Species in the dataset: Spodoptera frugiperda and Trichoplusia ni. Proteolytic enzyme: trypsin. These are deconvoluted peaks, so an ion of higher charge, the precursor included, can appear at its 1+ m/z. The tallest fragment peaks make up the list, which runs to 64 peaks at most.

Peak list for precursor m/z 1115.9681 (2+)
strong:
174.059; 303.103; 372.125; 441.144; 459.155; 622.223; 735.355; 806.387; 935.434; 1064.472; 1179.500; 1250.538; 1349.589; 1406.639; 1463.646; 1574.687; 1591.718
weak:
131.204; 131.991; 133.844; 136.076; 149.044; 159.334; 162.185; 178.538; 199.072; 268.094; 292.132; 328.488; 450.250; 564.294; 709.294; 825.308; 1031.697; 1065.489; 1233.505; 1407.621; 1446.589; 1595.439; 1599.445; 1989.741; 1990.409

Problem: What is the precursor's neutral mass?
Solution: That works out to 2229.922 Da: (m/z − 1.00728) × 2.

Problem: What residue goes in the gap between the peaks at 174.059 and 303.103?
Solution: The difference is 129.044, which corresponds to glutamate (E), residue mass 129.043.

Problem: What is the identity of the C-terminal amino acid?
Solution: R = arginine.

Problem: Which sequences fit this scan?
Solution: [Acetyl]-MESSYQGGVADEEAGNNFQR - confident, 99%

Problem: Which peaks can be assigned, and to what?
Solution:
y14+ 1463.646
y11+ 1250.538
y9+ 1064.472
b4-H2O+ 459.155
y10+ 1179.500
b2+ 303.103
y7+ 806.387
y6+ 735.355
b5-H2O+ 622.223
b3-H2O+ 372.125
y13+ 1406.639
y15+ 1591.718
y15-NH3+ 1574.687
b1+ 174.059
y8+ 935.434
y12+ 1349.589
y4+ 564.294
int(YQ) 292.132
y11-NH3+ 1233.505
b7+ 825.308
y3+ 450.250
immonium Y 136.076

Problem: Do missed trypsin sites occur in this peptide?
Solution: The peptide contains none.

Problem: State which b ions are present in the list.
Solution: b1, b2 and b7.

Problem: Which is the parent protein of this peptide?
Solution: Syntaxin-7 (LOC113505867, A0A7E5WVJ2, Trichoplusia ni), residues 1 to 20.

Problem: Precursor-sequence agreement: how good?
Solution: The computed m/z is 1115.9689; the error is therefore -0.7 ppm.